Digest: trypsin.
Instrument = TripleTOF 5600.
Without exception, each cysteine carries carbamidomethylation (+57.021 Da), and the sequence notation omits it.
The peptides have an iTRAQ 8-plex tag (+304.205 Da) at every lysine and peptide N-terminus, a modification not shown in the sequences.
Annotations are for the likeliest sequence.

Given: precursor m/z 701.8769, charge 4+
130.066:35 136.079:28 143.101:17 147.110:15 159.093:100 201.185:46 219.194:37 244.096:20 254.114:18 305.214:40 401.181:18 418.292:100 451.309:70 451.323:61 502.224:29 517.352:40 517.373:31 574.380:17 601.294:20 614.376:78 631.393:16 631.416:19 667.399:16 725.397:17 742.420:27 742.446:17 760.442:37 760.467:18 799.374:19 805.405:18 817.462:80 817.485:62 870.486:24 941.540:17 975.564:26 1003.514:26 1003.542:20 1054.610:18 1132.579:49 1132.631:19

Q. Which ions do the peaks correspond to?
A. 451.323 -> y1+ +K | 614.376 -> y2+ +Y | 742.446 -> y3+ +Q | 870.486 -> y4+ +Q | 941.540 -> y5+ +A | 1054.610 -> y6+ +L | 418.292 -> b1+ +I | 517.373 -> b2+ +V | 574.380 -> b3+ +G | 631.416 -> b4+ +G | 760.442 -> b5+ +E | 817.462 -> b6+ +G | 1003.542 -> b7+ +W | 1132.579 -> b8+ +E | 725.397 -> y3-NH3+ | 136.079 -> imm. Y | 159.093 -> imm. W

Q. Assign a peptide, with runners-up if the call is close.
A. IVGGEGWEPSSFTVLAQQYK, probability 99%